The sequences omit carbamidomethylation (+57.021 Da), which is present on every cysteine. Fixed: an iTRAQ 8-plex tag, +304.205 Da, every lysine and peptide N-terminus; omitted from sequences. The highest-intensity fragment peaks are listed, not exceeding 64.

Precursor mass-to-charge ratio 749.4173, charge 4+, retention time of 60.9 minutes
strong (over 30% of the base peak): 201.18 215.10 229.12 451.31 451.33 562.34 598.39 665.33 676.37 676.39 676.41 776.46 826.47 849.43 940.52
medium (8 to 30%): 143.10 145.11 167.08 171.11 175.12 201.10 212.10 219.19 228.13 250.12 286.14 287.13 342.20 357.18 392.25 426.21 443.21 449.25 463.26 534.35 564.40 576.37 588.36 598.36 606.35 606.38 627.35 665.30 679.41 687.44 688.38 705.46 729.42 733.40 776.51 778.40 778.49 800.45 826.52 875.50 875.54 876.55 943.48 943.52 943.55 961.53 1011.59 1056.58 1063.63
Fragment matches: 676.39 = b4, 451.31 = y1, 826.47 = y4, 598.39 = y2, 562.34 = b3, 940.52 = y5, 961.53 = b7, 392.25 = b1, 342.20 = int LLD, 943.52 = b7-H2O, 357.18 = int DLGA, 534.35 = a3, 1056.58 = b8-H2O, 443.21 = int DVLD, 729.42 = y3
Rank 1: SGLNPSTLLDVLDLGAIANPMFK
Match probability: 90%
Chemical formula: C121[13C]14H224N32[15N]2O39S | Precursor error: -10.7 ppm | Order not fixed by the main ion series: G2-L3, P5-T7, L8-A18

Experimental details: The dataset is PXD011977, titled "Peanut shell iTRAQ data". The sample originates from Arachis hypogaea. Conditions of this sample: run type: fraction series; material: shell; extract: high-pH reversed-phase peptide fraction; itraq channels: mixed treatment conditions. Protease used: trypsin. Data were collected on TripleTOF 5600.